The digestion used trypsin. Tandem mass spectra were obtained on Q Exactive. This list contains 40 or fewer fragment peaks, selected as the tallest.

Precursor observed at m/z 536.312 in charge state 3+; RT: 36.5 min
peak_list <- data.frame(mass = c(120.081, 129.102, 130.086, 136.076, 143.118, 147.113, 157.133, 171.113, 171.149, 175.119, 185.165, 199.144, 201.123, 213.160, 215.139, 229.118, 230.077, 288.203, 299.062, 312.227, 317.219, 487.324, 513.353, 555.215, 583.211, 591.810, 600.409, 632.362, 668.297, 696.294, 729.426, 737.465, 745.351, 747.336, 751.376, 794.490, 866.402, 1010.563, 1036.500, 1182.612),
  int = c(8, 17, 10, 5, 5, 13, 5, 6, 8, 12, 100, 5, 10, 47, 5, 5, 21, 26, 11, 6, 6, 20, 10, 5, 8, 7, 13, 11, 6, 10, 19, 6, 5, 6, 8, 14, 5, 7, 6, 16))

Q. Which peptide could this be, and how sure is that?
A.
  IVVIGDSEGHIGLGIK (confident)

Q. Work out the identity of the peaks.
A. [(147.113, "y1"), (317.219, "y3"), (487.324, "y5"), (600.409, "y6"), (737.465, "y7"), (794.490, "y8"), (1010.563, "y10"), (1182.612, "y12"), (591.810, "y12++"), (213.160, "b2"), (312.227, "b3"), (129.102, "y1-H2O"), (130.086, "y1-NH3"), (185.165, "a2"), (143.118, "internal-IG-CO"), (171.113, "internal-IG"), (171.149, "internal-VV-CO"), (199.144, "internal-VV")]

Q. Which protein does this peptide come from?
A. Small ribosomal subunit protein uS5 (AA0117_g2413, A0A177E3F8, Alternaria alternata), residues 108 to 123.

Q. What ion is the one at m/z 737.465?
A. You are looking at y7 at m/z 737.465, which corresponds to the last 7 residues (HIGLGIK), charge 1+.